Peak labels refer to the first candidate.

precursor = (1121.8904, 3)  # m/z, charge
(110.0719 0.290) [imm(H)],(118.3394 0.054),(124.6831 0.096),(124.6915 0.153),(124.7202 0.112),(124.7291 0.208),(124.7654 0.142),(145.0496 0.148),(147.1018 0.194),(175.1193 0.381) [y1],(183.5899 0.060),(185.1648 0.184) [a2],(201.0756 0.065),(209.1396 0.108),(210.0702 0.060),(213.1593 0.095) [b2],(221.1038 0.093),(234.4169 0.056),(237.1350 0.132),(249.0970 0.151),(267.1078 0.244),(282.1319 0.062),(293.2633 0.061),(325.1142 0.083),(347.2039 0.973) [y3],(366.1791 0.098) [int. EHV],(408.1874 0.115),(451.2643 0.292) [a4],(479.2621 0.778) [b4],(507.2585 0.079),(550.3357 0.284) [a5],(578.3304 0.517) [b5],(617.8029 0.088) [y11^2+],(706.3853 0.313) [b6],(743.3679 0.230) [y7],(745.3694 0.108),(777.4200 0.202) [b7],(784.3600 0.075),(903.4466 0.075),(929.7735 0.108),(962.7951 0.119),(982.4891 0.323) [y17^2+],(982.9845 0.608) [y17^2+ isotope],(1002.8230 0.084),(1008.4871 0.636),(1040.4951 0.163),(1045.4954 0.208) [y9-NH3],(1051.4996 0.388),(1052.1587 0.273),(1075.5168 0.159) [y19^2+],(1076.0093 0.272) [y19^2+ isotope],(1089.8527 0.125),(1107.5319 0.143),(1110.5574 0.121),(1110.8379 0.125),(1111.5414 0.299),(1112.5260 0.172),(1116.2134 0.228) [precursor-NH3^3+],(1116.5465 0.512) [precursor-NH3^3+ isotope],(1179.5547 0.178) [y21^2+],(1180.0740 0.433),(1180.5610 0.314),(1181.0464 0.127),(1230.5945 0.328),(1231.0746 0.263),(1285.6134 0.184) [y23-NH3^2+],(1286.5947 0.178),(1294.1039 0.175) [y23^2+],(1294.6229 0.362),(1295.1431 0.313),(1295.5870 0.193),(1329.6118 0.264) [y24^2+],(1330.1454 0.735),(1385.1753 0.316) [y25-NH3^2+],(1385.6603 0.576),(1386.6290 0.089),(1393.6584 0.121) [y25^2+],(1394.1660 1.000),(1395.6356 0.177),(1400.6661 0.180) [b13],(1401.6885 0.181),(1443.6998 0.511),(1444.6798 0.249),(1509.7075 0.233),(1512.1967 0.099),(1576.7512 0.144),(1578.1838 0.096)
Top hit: VIEHVQAQTHAADWQSTVQATYRPPSDATR (90%)
PTMs: none
Elemental formula: C145H223N45O48
Mass error: +3.0 ppm
Explained intensity: 41%
Bonds covered: 12 of 29
Protein match: Uncharacterized protein (CHLRE_02g095149v5, A0A2K3E1X6)
Location: 70-99
Order not shown by the fragments: V1-I2, E3-H4, Q8-T9, H10-A11, A12-D13, W14-Q19, A20-R23, P24-D27, A28-T29

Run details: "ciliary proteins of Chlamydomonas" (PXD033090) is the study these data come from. Sample species: Chlamydomonas reinhardtii. Peptides were produced with trypsin as the protease. The peptide ions were fragmented by HCD; the mass spectrometer was Q Exactive HF.